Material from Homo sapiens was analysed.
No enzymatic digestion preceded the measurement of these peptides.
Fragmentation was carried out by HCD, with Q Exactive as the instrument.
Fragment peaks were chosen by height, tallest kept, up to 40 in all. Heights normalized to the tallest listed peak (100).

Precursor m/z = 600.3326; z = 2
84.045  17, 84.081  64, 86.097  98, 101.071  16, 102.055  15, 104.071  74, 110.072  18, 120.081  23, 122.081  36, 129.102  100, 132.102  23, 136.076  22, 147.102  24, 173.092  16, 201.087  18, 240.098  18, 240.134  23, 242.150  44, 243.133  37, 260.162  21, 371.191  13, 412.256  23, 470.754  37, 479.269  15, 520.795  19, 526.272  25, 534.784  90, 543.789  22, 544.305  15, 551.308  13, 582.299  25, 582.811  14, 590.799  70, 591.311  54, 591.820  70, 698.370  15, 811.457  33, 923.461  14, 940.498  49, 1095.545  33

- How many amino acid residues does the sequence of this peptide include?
  Length: 9 residues.

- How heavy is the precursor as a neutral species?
  In daltons, 1198.651, from (m/z − 1.00728) × 2.

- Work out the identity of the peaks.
  y1 +L (132.102), y2 +Q (260.162), b4 (551.308), b5 +F (698.370), b6 +L (811.457), b7 +E (940.498), b7++ (470.754), b8++ +Q (534.784), y2-H2O (242.150), y2-NH3 (243.133), y3-H2O (371.191), b2-H2O (240.134), b7-NH3 (923.461), b8-NH3++ (526.272), precursor-NH3++ (591.820), imm(E-H2O) (84.045), imm(K-NH3) (84.081), imm(L/I) (86.097), imm(Q) (101.071), imm(E) (102.055), imm(H) (110.072), imm(F) (120.081)

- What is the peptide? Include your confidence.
  KERHFLEQL
Conf.: 0.99

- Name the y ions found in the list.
  y1 and y2.

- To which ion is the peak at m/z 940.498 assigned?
  Ion b7 is the peak at m/z 940.498: the first 7 residues (KERHFLE), charge 1+.